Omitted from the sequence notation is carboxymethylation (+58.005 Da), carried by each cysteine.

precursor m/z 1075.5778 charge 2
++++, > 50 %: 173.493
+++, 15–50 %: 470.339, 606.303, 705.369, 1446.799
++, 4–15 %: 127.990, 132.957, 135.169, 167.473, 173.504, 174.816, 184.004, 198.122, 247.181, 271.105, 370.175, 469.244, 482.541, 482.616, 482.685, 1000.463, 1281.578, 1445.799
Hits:
* (+27.99)-NQVVHVPLEAYDSSLPLIK (confidence 40%)
Measured neutral mass: 2149.141 Da
Fragment matches: 271.105 -> b2, 370.175 -> b3, 469.244 -> b4, 470.339 -> y4, 606.303 -> b5, 705.369 -> b6, 1445.799 -> y13

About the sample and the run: Species sampled: Homo sapiens. The sample: material: immortalized podocytes, streptavidin pulldown; treatment: BioID bait Cdc42; genotype: wild type. Cleaved with trypsin. Source instrument: Orbitrap Fusion.